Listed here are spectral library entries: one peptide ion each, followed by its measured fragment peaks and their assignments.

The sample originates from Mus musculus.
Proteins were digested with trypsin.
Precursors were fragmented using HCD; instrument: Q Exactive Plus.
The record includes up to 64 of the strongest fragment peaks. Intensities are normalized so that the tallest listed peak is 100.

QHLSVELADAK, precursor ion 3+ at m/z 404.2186
84.0448 / 25 <imm E-H2O>, 84.0812 / 34 <imm K-NH3>, 86.0968 / 100 <imm L/I>, 87.0555 / 8, 98.0603 / 7, 101.0709 / 7 <a1+>, 102.0551 / 32 <imm E>, 104.0528 / 8
110.0713 / 27 <imm H>, 120.0806 / 28, 127.0862 / 7, 129.1021 / 54 <y1-H2O+>, 130.0859 / 21 <y1-NH3+>, 136.0752 / 25, 143.1173 / 7, 147.1124 / 42 <y1+>
157.0968 / 14, 157.1334 / 13, 159.1124 / 16, 173.1281 / 72, 175.1186 / 29, 187.1442 / 10, 190.0529 / 8, 197.1277 / 9
200.1387 / 10 <y2-H2O+>, 201.1236 / 12 <y2-NH3+>, 215.1382 / 8, 218.1497 / 47 <y2+>, 232.1399 / 6, 248.1151 / 11 <b2-H2O+>, 249.0976 / 19 <b2-NH3+>, 266.1239 / 13 <b2+>
276.1556 / 7, 300.1543 / 7 <internal LAD>, 322.1856 / 7, 333.1754 / 15 <y3+>, 362.1813 / 9 <b3-NH3+>, 379.2072 / 14 <b3+>, 387.1855 / 15 <y4-NH3+>, 407.2278 / 38
430.2138 / 10, 431.2032 / 17, 436.2288 / 35, 448.2303 / 16 <b4-H2O+>, 449.2141 / 10 <b4-NH3+>, 466.2424 / 10 <b4+>, 503.2882 / 6, 516.2922 / 7
517.2960 / 25 <y5+>, 530.2717 / 8, 547.2994 / 10 <b5-H2O+>, 551.2562 / 39, 565.3043 / 6 <b5+>, 607.3436 / 10, 609.2861 / 10, 616.3735 / 6
617.3844 / 11, 621.3357 / 17, 622.3290 / 8, 628.3247 / 7 <y6-H2O+>, 646.3362 / 8 <y6+>, 650.3282 / 11, 676.3396 / 7 <b6-H2O+>, 707.3442 / 44
Conf.: very strong, 99%

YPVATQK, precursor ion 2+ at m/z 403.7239
60.7031 / 2, 66.3301 / 2, 70.0658 / 66 <imm P>, 72.0814 / 12 <imm V>, 74.0607 / 3 <imm T>, 84.0448 / 5 <imm Q-NH3>, 84.0813 / 12 <imm K-NH3>, 86.0969 / 15
88.0398 / 3, 91.0547 / 3, 97.7276 / 2, 101.0714 / 6 <imm Q>, 102.0555 / 2, 110.0715 / 4, 112.0869 / 1, 119.0496 / 5
120.0809 / 7, 129.1022 / 23 <y1-H2O+>, 130.0863 / 7 <y1-NH3+>, 136.0756 / 100 <imm Y>, 147.0438 / 9, 147.1126 / 13 <y1+>, 169.1334 / 29 <internal PV-CO>, 171.1124 / 3 <internal VA>
175.1188 / 10, 197.1283 / 15 <internal PV>, 201.1231 / 1, 212.1028 / 1 <internal TQ-H2O>, 230.1128 / 5 <internal TQ>, 233.1282 / 15 <a2+>, 240.1338 / 5, 254.1497 / 1
257.1610 / 3 <y2-H2O+>, 258.1442 / 8 <y2-NH3+>, 261.1231 / 8 <b2+>, 268.1655 / 8 <internal PVA>, 275.1713 / 7 <y2+>, 283.1384 / 2, 288.2035 / 2, 313.1861 / 3 <y6-H2O++>
313.6798 / 2 <y6-NH3++>, 322.1919 / 68 <y6++>, 330.1720 / 2, 351.2017 / 4, 369.2134 / 5 <internal PVAT>, 376.2186 / 13 <y3+>, 382.2092 / 2, 386.2020 / 2
386.2399 / 2, 395.2158 / 1, 412.2190 / 2, 429.2442 / 8 <y4-H2O+>, 430.2411 / 2, 431.2299 / 2 <b4+>, 447.2555 / 38 <y4+>, 479.2583 / 2
497.2729 / 3 <internal PVATQ>, 515.2808 / 2, 528.3167 / 3 <y5-H2O+>, 529.3028 / 1 <y5-NH3+>, 546.3240 / 34 <y5+>, 556.3079 / 2, 625.3652 / 2 <y6-H2O+>, 643.3761 / 23 <y6+>
Conf.: very strong, 99%

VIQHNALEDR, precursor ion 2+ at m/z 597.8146
84.0448 / 12 <imm E-H2O>, 84.0812 / 40, 86.0968 / 56 <imm L/I>, 97.7297 / 5, 101.0712 / 20 <imm Q>, 101.1076 / 4, 102.0550 / 7 <imm E>, 104.0530 / 26
110.0713 / 24 <imm H>, 112.0869 / 6 <imm R-NH3>, 120.0807 / 14, 129.1021 / 45, 130.0864 / 10, 136.0755 / 10, 147.1124 / 26, 157.1334 / 11
158.0923 / 6 <y1-NH3+>, 173.1281 / 3, 175.1186 / 45 <y1+>, 185.1282 / 6, 185.1644 / 25 <a2+>, 201.1231 / 2, 205.0966 / 19, 213.1592 / 6 <b2+>
221.1029 / 4, 226.1181 / 13, 242.1491 / 4, 244.1281 / 8, 244.1656 / 4, 247.0741 / 6, 249.0974 / 8, 249.1600 / 7
255.1442 / 4, 262.1392 / 55, 272.1711 / 100, 290.1451 / 12 <y2+>, 291.1160 / 7, 304.0953 / 5, 336.1374 / 6, 341.2185 / 4 <b3+>
378.0924 / 2, 393.1793 / 27, 427.7110 / 14 <y7++>, 450.2010 / 22, 451.1587 / 23, 452.1707 / 8, 482.7327 / 17 <y8-H2O++>, 483.2274 / 15 <y8-NH3++>
532.2732 / 4 <y4+>, 548.2811 / 8 <y9++>, 576.2528 / 4, 579.2618 / 7, 603.3080 / 12 <y5+>, 689.3002 / 5, 717.3516 / 30 <y6+>, 854.4110 / 30 <y7+>
918.4855 / 8, 922.3431 / 8, 923.3616 / 6, 947.4360 / 2, 951.3794 / 5, 965.4465 / 7 <y8-NH3+>, 982.4680 / 18 <y8+>, 1080.5032 / 5
Conf.: very strong, 99%

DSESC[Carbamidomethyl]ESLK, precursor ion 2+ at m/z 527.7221
74.0606 / 6, 84.0449 / 20 <imm E-H2O>, 84.0813 / 36 <imm K-NH3>, 86.0970 / 24 <imm L/I>, 88.0399 / 22 <a1+>, 102.0554 / 56 <imm E>, 110.0716 / 26, 115.0508 / 7
129.1024 / 53 <y1-H2O+>, 130.0500 / 26, 130.0864 / 17 <y1-NH3+>, 133.0430 / 7 <imm C(cam)>, 139.0503 / 6, 147.1128 / 33 <y1+>, 157.0609 / 14, 171.0764 / 10
173.0920 / 7, 175.0714 / 72 <a2+>, 175.1190 / 25, 185.0556 / 27 <b2-H2O+>, 187.1439 / 7, 189.0870 / 14 <internal SE-CO>, 199.0713 / 25 <internal SE-H2O>, 203.0661 / 36 <b2+>
217.0819 / 16 <internal SE>, 248.0706 / 7 <internal SC[Carbamidomethyl]>, 253.1655 / 11, 260.1970 / 12 <y2+>, 268.0916 / 6, 270.1919 / 7, 286.1035 / 10, 290.0803 / 7 <internal C[Carbamidomethyl]E>
313.1745 / 7, 314.0981 / 22 <b3-H2O+>, 319.6900 / 16, 341.0906 / 8, 347.2286 / 30 <y3+>, 359.1010 / 11 <internal ESC[Carbamidomethyl]-H2O>, 371.2390 / 7, 377.1128 / 10 <internal ESC[Carbamidomethyl]>
382.2091 / 6, 399.2356 / 15, 427.7295 / 6, 430.2772 / 11, 443.1892 / 7, 446.1347 / 7, 458.2612 / 7 <y4-H2O+>, 463.2465 / 7
464.1443 / 6 <internal SESC[Carbamidomethyl]>, 476.2715 / 17 <y4+>, 500.2829 / 84, 501.3158 / 15, 509.7620 / 6, 518.7660 / 17, 625.3422 / 19, 636.3019 / 30 <y5+>
638.3746 / 12, 723.3337 / 100 <y6+>, 725.3282 / 8, 753.4014 / 6, 834.3630 / 16 <y7-H2O+>, 841.4144 / 11, 852.3761 / 38 <y7+>, 925.3256 / 5
Conf.: very strong, 99%

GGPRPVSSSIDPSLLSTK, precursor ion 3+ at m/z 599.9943
129.1021 / 40 <y1-H2O+>, 130.0862 / 14 <y1-NH3+>, 136.0754 / 95, 143.1175 / 13, 147.1125 / 25 <y1+>, 157.0603 / 10, 167.0808 / 9 <internal PS-H2O>, 169.1332 / 9 <internal PV-CO>
173.1281 / 26 <internal SI-CO>, 175.1186 / 35, 180.1012 / 9, 185.0914 / 13 <internal PS>, 185.1642 / 9, 195.0748 / 9, 197.1280 / 9 <internal PV>, 199.1801 / 9
201.1228 / 20 <internal SI>, 212.1024 / 25 <b3+>, 213.0864 / 15 <internal DP>, 215.1392 / 10, 229.1170 / 14 <internal ID>, 230.1133 / 12, 240.0974 / 29, 244.1651 / 18
249.1593 / 11, 258.1081 / 10, 260.1969 / 10, 280.1636 / 10 <internal PSL-H2O>, 298.1750 / 12 <internal PSL>, 326.1819 / 10 <b7++>, 335.1917 / 26 <y3+>, 338.1817 / 16
373.2259 / 34 <y7++>, 395.1977 / 15, 403.1584 / 10, 404.1450 / 11, 448.2755 / 17 <y4+>, 451.2651 / 12, 479.2746 / 15, 536.3328 / 9 <a6+>
552.3130 / 60, 561.3601 / 11 <y5+>, 564.3253 / 22 <b6+>, 591.7922 / 63, 631.2711 / 9, 648.3907 / 26 <y6+>, 651.3566 / 21 <b7+>, 667.3396 / 89 <b14-NH3++>
710.3972 / 10 <a8+>, 720.3768 / 18 <b8-H2O+>, 738.3893 / 15 <b8+>, 745.4453 / 100 <y7+>, 773.3888 / 26, 780.4240 / 47, 797.4255 / 20 <a9+>, 807.4099 / 49 <b9-H2O+>
825.4200 / 65 <b9+>, 860.4708 / 40 <y8+>, 910.5114 / 12, 938.5172 / 12, 943.4862 / 81, 957.5417 / 12, 1053.5320 / 28 <b11+>, 1072.5239 / 11
Conf.: very strong, 99%

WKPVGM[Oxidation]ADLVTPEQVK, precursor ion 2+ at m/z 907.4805
129.1020 / 95 <y1-H2O+>, 130.0860 / 18 <y1-NH3+>, 136.0753 / 11, 138.0543 / 21, 147.1122 / 32 <y1+>, 159.0915 / 36 <imm W>, 169.1335 / 42, 170.0596 / 30
173.1278 / 23, 175.1188 / 31, 184.1072 / 10, 197.1274 / 25, 201.1229 / 21, 212.1024 / 42, 254.1499 / 13 <internal PVG>, 257.1238 / 37
272.1701 / 29, 276.1640 / 11, 294.1806 / 26, 298.1541 / 96 <b2-NH3+>, 302.1739 / 16, 306.1575 / 23, 315.1806 / 30 <b2+>, 325.1863 / 20
353.1797 / 11, 355.1600 / 24 <internal PEQ>, 401.1830 / 11 <internal PVGM[Oxidation]>, 428.2852 / 11, 494.2623 / 44, 515.3183 / 12, 579.3144 / 10, 587.2450 / 11 <internal PVGM[Oxidation]AD>
597.3221 / 11, 600.3342 / 79 <y5+>, 615.3362 / 12, 631.3003 / 42, 701.3850 / 55 <y6+>, 708.3914 / 11, 718.3891 / 37 <y14-CH4SO++>, 723.3213 / 31
750.3900 / 100 <y14++>, 760.3506 / 10, 799.4028 / 24, 800.4426 / 11 <y7+>, 814.9405 / 10, 889.3895 / 12, 900.4622 / 12, 913.5346 / 11 <y8+>
1049.4081 / 54, 1073.5356 / 10, 1099.5938 / 28 <y10+>, 1162.5065 / 44, 1173.5652 / 11, 1174.5748 / 32, 1214.6112 / 10 <b11+>, 1239.6580 / 25 <y12-CH4SO+>
1303.6554 / 32 <y12+>, 1344.6740 / 20, 1435.7681 / 46 <y14-CH4SO+>, 1445.6299 / 49, 1499.7726 / 57 <y14+>, 1501.7314 / 19, 1576.8047 / 21, 1577.7888 / 17
Conf.: very strong, 99%